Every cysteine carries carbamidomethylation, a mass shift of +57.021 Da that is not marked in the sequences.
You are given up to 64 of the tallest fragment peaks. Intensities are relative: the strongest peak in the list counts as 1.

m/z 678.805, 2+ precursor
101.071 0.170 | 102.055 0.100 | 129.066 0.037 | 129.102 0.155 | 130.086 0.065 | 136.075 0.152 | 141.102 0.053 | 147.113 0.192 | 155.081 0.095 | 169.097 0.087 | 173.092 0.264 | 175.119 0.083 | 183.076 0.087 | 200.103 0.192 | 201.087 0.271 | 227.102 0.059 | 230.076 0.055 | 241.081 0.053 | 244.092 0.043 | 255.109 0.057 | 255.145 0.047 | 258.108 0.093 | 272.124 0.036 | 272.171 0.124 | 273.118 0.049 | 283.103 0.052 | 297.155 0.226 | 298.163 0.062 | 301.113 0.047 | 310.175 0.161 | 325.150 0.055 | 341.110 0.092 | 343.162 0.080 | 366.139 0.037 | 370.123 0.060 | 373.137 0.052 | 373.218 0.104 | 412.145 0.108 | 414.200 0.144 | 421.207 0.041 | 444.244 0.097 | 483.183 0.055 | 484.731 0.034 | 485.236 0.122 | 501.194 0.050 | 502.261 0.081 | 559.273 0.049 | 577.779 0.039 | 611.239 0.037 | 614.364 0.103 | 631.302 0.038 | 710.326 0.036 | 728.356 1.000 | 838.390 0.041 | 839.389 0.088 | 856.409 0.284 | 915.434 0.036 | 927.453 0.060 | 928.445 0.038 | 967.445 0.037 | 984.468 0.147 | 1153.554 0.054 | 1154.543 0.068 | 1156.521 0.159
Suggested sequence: AEGDGAQPEETPR
Est. probability: 99%
Modified residues: none | Molecular formula: C54H85N17O24 | Bonds covered: 11 of 12 | Observed mass: 1355.595 Da | Residues the ladder does not order: A1-E2
Ions assigned:
101.071 0.170 [immonium Q] | 102.055 0.100 [immonium E] | 129.066 0.037 [int. GA] | 129.102 0.155 [?] | 130.086 0.065 [?] | 136.075 0.152 [?] | 141.102 0.053 [?] | 147.113 0.192 [?] | 155.081 0.095 [?] | 169.097 0.087 [?] | 173.092 0.264 [a2] | 175.119 0.083 [y1] | 183.076 0.087 [b2-H2O] | 200.103 0.192 [int. AQ] | 201.087 0.271 [b2] | 227.102 0.059 [int. PE] | 230.076 0.055 [int. GDG] | 241.081 0.053 [?] | 244.092 0.043 [int. DGA] | 255.109 0.057 [?] | 255.145 0.047 [y2-NH3] | 258.108 0.093 [b3] | 272.124 0.036 [?] | 272.171 0.124 [y2] | 273.118 0.049 [?] | 283.103 0.052 [?] | 297.155 0.226 [int. AQP] | 298.163 0.062 [?] | 301.113 0.047 [int. GDGA] | 310.175 0.161 [?] | 325.150 0.055 [?] | 341.110 0.092 [?] | 343.162 0.080 [?] | 366.139 0.037 [?] | 370.123 0.060 [?] | 373.137 0.052 [b4] | 373.218 0.104 [y3] | 412.145 0.108 [b5-H2O] | 414.200 0.144 [?] | 421.207 0.041 [?] | 444.244 0.097 [?] | 483.183 0.055 [b6-H2O] | 484.731 0.034 [?] | 485.236 0.122 [y4-NH3] | 501.194 0.050 [b6] | 502.261 0.081 [y4] | 559.273 0.049 [?] | 577.779 0.039 [?] | 611.239 0.037 [b7-H2O] | 614.364 0.103 [?] | 631.302 0.038 [y5] | 710.326 0.036 [?] | 728.356 1.000 [y6] | 838.390 0.041 [?] | 839.389 0.088 [y7-NH3] | 856.409 0.284 [y7] | 915.434 0.036 [?] | 927.453 0.060 [y8] | 928.445 0.038 [?] | 967.445 0.037 [y9-NH3] | 984.468 0.147 [y9] | 1153.554 0.054 [?] | 1154.543 0.068 [?] | 1156.521 0.159 [y11]

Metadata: The sample was taken from Homo sapiens. Ion dissociation was performed by HCD.